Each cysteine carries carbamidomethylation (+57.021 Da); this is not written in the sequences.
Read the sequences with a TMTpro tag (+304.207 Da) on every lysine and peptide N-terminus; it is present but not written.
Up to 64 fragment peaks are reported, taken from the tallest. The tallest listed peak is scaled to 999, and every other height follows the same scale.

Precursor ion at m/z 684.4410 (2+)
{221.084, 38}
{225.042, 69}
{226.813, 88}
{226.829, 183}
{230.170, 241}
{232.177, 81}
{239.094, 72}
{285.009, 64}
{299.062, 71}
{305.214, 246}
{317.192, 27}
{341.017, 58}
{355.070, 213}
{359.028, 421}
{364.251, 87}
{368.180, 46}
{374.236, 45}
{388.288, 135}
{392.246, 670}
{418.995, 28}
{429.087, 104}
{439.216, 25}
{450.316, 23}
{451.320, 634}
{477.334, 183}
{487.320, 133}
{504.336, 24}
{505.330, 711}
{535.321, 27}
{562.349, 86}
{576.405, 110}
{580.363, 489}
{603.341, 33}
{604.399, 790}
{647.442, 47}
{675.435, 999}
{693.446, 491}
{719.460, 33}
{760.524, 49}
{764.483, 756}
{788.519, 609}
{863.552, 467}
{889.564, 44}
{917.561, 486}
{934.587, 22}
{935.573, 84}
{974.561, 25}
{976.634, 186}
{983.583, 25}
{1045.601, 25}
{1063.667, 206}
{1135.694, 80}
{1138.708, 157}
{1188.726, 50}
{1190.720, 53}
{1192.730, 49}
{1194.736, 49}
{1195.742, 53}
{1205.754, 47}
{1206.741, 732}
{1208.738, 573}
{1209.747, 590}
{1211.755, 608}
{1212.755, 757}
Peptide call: SIVALEK (prob. 0.99)
Mods: only the fixed ones
Formula: C50[13C]14H112N10[15N]4O17
Theoretical neutral mass: 1366.8681 Da
Precursor mass error: -0.5 ppm
Bond coverage: 6 of 6
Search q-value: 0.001
From protein: Adenylosuccinate lyase (purB, Q6MLQ8)
Location: 107-113
Order not shown by the fragments: none
Fragment ions: 305.214 = cleaved tag; 364.251 = a1; 374.236 = y4-NH3++; 392.246 = b1; 451.320 = y1; 477.334 = a2; 487.320 = b2-H2O; 505.330 = b2; 562.349 = y2-H2O; 576.405 = a3; 580.363 = y2; 604.399 = b3; 647.442 = a4; 675.435 = b4; 693.446 = y3; 760.524 = a5; 764.483 = y4; 788.519 = b5; 863.552 = y5; 889.564 = a6; 917.561 = b6; 976.634 = y6

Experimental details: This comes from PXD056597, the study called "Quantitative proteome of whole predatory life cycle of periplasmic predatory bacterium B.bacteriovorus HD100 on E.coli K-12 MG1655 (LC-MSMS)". Taxon: Bdellovibrio bacteriovorus HD100. Experimental condition: strain: HD100 and K-12 MG1655; material: cell pellet; genotype: wild type; medium: Ca/HEPES buffer. The digesting enzyme was trypsin. The experiment used Orbitrap Fusion Lumos as its mass spectrometer.